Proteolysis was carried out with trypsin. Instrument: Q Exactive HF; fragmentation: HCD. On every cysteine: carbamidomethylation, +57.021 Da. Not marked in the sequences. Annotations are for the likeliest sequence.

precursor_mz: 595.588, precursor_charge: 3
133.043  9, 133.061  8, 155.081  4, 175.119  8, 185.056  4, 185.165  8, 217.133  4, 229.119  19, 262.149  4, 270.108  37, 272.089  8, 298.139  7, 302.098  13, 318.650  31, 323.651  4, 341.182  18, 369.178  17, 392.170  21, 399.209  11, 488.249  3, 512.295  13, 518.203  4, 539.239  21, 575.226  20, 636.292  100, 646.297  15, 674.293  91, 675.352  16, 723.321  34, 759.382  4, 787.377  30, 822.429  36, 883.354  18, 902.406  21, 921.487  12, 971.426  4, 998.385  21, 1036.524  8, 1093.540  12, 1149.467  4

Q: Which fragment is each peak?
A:
m/z 133.04: imm C(cam)
m/z 175.12: y1
m/z 229.12: ID internal
m/z 318.65: y5++
m/z 392.17: y3
m/z 518.20: b4
m/z 539.24: y4
m/z 575.23: b5
m/z 636.29: y5
m/z 646.30: a6
m/z 674.29: b6
m/z 723.32: y6
m/z 759.38: a7
m/z 787.38: b7
m/z 883.35: y7
m/z 902.41: b8
m/z 998.39: y8
m/z 1149.47: b10

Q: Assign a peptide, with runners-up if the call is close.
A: DRMDGVIDCSPFGCR, 99%

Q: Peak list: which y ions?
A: y1, y3, y4, y5, y6, y7 and y8.

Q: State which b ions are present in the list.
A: b4, b5, b6, b7, b8 and b10.

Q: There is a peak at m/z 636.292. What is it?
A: m/z: 636.292 | Ion: y5 | Description: the last 5 residues (PFGCR), charge 1+